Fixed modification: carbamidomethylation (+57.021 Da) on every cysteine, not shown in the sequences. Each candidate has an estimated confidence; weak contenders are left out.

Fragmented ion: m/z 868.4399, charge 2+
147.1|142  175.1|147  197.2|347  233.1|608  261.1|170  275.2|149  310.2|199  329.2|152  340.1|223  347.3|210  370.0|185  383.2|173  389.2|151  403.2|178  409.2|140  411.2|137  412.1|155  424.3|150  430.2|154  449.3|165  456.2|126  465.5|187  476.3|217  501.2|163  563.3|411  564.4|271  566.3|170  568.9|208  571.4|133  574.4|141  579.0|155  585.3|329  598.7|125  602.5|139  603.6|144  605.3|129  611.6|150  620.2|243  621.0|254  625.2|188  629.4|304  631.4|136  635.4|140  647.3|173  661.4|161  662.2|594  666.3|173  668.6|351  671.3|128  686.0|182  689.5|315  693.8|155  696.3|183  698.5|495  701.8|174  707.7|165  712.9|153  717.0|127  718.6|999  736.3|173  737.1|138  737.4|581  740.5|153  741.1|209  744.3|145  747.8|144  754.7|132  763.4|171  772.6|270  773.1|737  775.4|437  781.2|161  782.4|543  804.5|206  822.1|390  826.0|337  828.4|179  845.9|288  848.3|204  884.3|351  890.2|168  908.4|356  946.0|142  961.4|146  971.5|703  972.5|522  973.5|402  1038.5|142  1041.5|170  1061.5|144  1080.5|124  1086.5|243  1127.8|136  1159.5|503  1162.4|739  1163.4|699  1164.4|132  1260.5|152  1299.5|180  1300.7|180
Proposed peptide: M[Oxidation]ISQTSTPVIVCGAAGK (confidence 99%)
Mods: oxidation on M1; Molecular formula: C72H126N20O25S2; Error: +0.5 ppm; Bond coverage: 10 of 16; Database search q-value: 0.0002; Protein match: 4-hydroxy-tetrahydrodipicolinate reductase (dapB, Q10YI1)
Ions assigned:
ion	m/z
y(1)	147.1
y(3)	275.2
y(5)	403.2
y(6)	563.3
y(7)	662.2
y(8)	775.4
y(10)	971.5
y(12)	1159.5
y(13)	1260.5
b(2)	261.1
b(4)	476.3
b(9)	961.4
b(6)-NH3	647.3
a(2)	233.1
a(7)	737.4
y(10) M+1	972.5

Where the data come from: Sample origin: Trichodesmium erythraeum IMS101. Sample details: strain: IMS101. The peptides come from proteins digested with trypsin. Data were collected on Orbitrap Fusion. MS2 resolution: low (0.5 m/z tolerance).